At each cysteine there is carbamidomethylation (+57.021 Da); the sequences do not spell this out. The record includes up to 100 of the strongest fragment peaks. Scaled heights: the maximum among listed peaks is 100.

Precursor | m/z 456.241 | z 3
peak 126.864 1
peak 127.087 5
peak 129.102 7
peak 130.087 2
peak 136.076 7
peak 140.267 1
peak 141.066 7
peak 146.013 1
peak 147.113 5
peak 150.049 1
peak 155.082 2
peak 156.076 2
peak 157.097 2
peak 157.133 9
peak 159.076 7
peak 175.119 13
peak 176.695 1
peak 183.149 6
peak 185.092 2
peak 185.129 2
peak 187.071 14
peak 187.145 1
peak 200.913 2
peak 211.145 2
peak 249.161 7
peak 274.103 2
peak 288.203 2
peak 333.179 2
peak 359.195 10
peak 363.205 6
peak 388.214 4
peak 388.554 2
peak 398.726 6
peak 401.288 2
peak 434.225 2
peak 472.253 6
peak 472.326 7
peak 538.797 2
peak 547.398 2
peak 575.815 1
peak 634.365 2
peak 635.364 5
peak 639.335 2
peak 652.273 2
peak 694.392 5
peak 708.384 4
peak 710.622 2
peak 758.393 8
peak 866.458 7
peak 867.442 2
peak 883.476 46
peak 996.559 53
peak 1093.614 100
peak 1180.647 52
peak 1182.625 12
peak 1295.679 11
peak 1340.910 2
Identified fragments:
157.097: int(SP-CO)
159.076: a2
175.119: y1
183.149: int(PL-CO)
185.092: int(SP)
187.071: b2
211.145: int(PL)
274.103: b3
363.205: y6^2+
398.726: y7^2+
472.253: y4
538.797: y10-NH3^2+
639.335: y12-H2O^2+
708.384: y6-NH3
866.458: y8-NH3
883.476: y8
996.559: y9
1093.614: y10
1180.647: y11
1295.679: y12
Leading candidate: ADSPLSAPRPAER
Posterior probability: 0.99
Next best: nothing close
Elemental formula: C57H95N19O20
Cleavages seen: 9 of 12
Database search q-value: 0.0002
Protein: Protein piccolo-like (LOC113493897, A0A7E5VHF1)
Residues: 1462-1474
Neutral mass: 1365.701 Da
Order not shown by the fragments: P8-R9, P10-E12

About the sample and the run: The study's record names Spodoptera frugiperda and Trichoplusia ni. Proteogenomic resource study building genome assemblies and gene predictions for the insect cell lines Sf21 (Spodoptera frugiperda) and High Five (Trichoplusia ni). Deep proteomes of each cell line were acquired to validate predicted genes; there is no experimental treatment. Protease for the digest: trypsin. Multiply charged fragments may be listed at their singly charged m/z, since the data were charge-deconvoluted.